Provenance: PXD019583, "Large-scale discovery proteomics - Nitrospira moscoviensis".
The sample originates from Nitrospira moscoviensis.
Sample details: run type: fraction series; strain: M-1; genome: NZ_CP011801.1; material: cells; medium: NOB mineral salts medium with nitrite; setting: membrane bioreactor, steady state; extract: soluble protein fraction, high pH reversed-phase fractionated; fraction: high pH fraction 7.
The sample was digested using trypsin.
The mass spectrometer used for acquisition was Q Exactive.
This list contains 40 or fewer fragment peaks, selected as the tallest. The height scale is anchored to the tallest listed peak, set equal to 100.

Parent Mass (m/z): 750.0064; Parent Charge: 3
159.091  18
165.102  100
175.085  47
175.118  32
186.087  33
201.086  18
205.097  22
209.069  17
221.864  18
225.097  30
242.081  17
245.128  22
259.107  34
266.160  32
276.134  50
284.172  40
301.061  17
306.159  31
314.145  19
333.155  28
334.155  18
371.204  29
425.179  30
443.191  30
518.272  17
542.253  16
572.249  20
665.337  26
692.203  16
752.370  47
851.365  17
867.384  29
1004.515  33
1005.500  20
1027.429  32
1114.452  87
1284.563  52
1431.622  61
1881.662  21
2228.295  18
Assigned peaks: 284.172 is y2, 371.204 is y3, 518.272 is y4, 665.337 is y5, 752.370 is y6, 867.384 is y7, 1027.429 is y8, 1114.452 is y9, 1284.563 is y11, 1431.622 is y12, 276.134 is b2, 333.155 is b3, 266.160 is y2-18, 259.107 is b2-17, 572.249 is b6-17, 186.087 is internal QG, 201.086 is internal AE, 205.097 is internal FG, 225.097 is internal SH, 314.145 is internal GANA
Proposed sequence: FQGANAEVFGISC(cam)DSFFSHK [99%]
Elemental formula: C101H142N26O31S; Explained intensity: 57%; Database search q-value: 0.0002; Protein match: Peroxiredoxin (bcp2, A0A0K2GIB3); Neutral mass: 2246.997 Da; Residues the ladder does not order: F1-Q2, A4-V8, G10-I11, H19-K20